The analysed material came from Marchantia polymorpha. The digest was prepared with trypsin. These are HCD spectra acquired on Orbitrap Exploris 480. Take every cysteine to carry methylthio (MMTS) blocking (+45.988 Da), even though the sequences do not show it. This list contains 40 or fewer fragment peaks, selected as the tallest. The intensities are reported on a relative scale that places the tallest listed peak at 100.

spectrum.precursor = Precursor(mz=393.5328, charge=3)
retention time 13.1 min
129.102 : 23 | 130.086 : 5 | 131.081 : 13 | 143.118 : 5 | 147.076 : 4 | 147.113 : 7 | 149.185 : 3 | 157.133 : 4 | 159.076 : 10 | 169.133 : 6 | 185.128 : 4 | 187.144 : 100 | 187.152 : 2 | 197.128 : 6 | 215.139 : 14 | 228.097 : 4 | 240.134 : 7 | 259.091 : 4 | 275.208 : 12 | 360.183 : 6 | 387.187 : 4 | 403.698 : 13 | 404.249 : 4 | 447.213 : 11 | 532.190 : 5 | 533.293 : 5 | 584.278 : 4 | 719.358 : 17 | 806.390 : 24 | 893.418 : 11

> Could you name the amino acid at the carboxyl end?
Lysine (K).

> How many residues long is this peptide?
11 residues.

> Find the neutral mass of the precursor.
A neutral mass of 1177.577 Da follows from (m/z − 1.00728) × 3.

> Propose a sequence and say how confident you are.
TLASSGEEEKK (99%)

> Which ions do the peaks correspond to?
147.113 (y1); 275.208 (y2); 404.249 (y3); 533.293 (y4); 719.358 (y6); 360.183 (y6++); 806.390 (y7); 403.698 (y7++); 893.418 (y8); 447.213 (y8++); 215.139 (b2); 129.102 (y1-H2O); 130.086 (y1-NH3); 197.128 (b2-H2O); 187.144 (a2); 131.081 (int. AS-CO); 157.133 (int. LA-CO); 159.076 (int. AS); 185.128 (int. LA); 259.091 (int. EE); 387.187 (int. EEK)